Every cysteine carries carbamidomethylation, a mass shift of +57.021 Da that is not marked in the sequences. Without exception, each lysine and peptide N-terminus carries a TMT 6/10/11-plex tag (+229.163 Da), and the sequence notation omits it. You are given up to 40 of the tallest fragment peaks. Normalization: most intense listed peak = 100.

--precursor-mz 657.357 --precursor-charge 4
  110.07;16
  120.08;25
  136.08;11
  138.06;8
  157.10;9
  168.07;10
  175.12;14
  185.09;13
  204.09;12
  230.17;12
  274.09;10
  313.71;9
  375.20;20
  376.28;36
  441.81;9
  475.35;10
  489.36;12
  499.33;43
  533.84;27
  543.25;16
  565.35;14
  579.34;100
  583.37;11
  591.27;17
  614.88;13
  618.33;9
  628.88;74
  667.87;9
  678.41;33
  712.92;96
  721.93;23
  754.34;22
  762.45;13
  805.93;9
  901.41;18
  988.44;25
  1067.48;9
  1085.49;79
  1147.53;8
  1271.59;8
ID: KPVVDCVVSVPSFYTDAER - firm
Mods: only the fixed ones
Formula: C112[13C]8H190N26[15N]2O35S
Monoisotopic mass: 2625.3878 Da
Protein: Heat shock 70 kDa protein 4 (Hspa4, O88600)
Protein's organism: Rattus norvegicus
What each peak is:
175.12 y1 +R
375.20 y3 +AE
591.27 y5 +TD
754.34 y6 +Y
901.41 y7 +F
988.44 y8 +S
1085.49 y9 +P
543.25 y9²⁺
1271.59 y11 +SV
441.81 b4²⁺
499.33 b5²⁺ +D
579.34 b6²⁺ +C
628.88 b7²⁺ +V
678.41 b8²⁺ +V
721.93 b9²⁺ +S
1067.48 y9-H2O
712.92 b9-H2O²⁺
762.45 b10-H2O²⁺
157.10 PS-CO internal
185.09 PS internal
120.08 imm. F
136.08 imm. Y
230.17 tag ion

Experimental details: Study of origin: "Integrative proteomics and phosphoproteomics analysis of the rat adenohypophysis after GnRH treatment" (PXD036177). The sample was taken from Rattus norvegicus. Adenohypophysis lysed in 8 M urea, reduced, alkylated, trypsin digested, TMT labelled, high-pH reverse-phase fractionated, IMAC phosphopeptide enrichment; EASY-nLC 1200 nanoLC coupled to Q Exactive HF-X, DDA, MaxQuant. Sample conditions: material: adenohypophysis; multiplexed conditions: negative control and GnRH (gonadorelin) treated. Cleavage enzyme: trypsin. Fragmentation technique: HCD.